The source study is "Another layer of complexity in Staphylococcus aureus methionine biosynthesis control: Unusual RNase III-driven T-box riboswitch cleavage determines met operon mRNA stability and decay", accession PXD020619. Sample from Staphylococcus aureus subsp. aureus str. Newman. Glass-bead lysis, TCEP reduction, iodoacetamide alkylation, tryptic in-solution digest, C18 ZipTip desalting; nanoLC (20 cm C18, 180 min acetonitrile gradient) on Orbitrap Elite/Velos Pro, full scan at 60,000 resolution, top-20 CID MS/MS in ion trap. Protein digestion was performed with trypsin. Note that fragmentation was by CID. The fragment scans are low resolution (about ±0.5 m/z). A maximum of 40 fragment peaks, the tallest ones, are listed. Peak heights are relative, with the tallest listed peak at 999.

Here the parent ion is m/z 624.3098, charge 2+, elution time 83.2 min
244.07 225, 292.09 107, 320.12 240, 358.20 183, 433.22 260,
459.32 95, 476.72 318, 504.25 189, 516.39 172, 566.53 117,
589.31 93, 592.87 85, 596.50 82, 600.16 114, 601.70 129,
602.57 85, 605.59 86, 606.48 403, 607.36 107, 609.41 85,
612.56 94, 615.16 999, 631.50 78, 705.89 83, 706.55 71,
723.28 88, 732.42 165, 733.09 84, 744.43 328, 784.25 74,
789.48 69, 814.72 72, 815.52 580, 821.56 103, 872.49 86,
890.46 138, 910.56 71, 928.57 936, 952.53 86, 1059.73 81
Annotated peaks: y3 at 358.20, y4 at 459.32, y5 at 516.39, y6 at 631.50, y7 at 744.43, y8 at 815.52, y9 at 928.57, y10 at 1059.73, b2 at 320.12, b3 at 433.22, b4 at 504.25, b6 at 732.42, b7 at 789.48, b8 at 890.46, y2-NH3 at 244.07, y9-H2O at 910.56, b8-H2O at 872.49, a2 at 292.09, parent-H2O 2+ at 615.16
Leading candidate: [Carbamidomethyl]-MMIALDGTPNK (prob. 85%)
Chemical formula: C52H90N14O17S2 | Calculated monoisotopic mass: 1246.6050 Da | Error: +0.1 ppm | Matched intensity: 67% | Bond coverage: 8 of 10 | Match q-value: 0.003 | Protein: Enolase (eno, A6QF85) | Residues: 95-105 | Protein's organism: Staphylococcus aureus | Order not fixed by the main ion series: P9-K11